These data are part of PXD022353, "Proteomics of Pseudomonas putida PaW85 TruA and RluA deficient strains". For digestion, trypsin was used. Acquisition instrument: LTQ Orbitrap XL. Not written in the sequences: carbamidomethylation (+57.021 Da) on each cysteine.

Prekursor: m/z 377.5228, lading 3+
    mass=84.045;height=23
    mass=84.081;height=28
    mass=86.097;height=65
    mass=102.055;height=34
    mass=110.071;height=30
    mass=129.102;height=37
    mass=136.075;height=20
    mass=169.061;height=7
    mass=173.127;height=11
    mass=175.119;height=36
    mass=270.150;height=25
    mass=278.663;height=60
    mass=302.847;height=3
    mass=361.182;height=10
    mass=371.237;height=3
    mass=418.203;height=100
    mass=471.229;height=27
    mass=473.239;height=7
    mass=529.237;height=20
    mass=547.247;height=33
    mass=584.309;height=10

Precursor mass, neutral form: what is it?
From (m/z − 1.00728) × 3 we get 1129.547 Da.

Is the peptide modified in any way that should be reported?
No, there is none to report.

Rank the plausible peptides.
- GQRELEGGER 0.99

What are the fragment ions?
84.045 immonium E-18, 86.097 immonium L/I, 102.055 immonium E, 169.061 b2-17, 175.119 y1, 361.182 y3, 418.203 y4, 471.229 b4, 473.239 y8^2, 529.237 y5-18, 547.247 y5, 584.309 b5

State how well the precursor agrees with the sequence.
Calculated m/z: 377.5231; error: -0.9 ppm.

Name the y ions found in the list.
y1, y3, y4, y5 and y8.